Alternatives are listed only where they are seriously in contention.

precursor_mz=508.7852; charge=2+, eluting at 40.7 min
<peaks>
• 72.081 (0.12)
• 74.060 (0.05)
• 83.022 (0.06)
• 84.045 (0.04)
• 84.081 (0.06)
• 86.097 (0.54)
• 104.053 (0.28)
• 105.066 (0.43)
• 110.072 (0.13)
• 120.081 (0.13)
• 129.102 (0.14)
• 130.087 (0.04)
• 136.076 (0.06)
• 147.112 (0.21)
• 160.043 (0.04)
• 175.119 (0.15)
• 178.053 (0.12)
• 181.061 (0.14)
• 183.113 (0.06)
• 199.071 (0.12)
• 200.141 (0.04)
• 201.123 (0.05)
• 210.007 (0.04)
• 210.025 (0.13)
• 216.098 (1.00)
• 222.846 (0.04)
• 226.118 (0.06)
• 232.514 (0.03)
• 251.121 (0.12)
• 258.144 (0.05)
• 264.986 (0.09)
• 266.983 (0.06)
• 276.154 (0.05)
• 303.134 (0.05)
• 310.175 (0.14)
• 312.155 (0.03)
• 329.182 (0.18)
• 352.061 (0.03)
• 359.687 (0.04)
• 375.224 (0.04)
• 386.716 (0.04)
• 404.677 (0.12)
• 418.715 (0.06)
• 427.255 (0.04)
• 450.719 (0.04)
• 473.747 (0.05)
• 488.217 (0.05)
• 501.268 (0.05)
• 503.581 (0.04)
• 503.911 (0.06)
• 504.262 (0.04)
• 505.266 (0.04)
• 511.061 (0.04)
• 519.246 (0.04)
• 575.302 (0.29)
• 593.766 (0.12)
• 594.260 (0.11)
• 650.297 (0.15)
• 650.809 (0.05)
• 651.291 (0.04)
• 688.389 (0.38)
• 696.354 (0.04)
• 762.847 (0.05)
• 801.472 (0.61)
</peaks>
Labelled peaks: y1 = 147.112; y2 = 276.154; y3 = 375.224; y4 = 504.262; y5 = 575.302; y6 = 688.389; y7 = 801.472; b2 = 216.098; b3 = 329.182; y1-H2O = 129.102; y1-NH3 = 130.087; y2-H2O = 258.144; b2-NH3 = 199.071; b3-NH3 = 312.155; int. LLAE = 427.255; Imm-V = 72.081; Imm-E-H2O = 84.045; Imm-K-NH3 = 84.081; Imm-L/I = 86.097
First choice: SQLLAEVEK
Confidence in the match: very strong
Modified residues: none | Precursor error: +0.9 ppm | Share of listed intensity explained: 51% | Backbone bonds with an ion: 7 of 8 | Protein match: Sll0185 protein (sll0185, Q55770) | Residues: 35-43 | Organism: Synechocystis sp.

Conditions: Organism: Synechocystis sp. PCC 6803 substr. GT-S. The study aims to model the structure of the cyanobacterial phycobilisome core and its coupling to the photosystems. Isolated phycobilisome core preparations were cross-linked with an isotope-coded cross-linker, and the cross-links were identified by mass spectrometry. The cross-link restraints were combined with homology modeling. Sample details: treatment: BS3 chemical cross-linking. Digestion: trypsin. Instrument used: Q Exactive HF.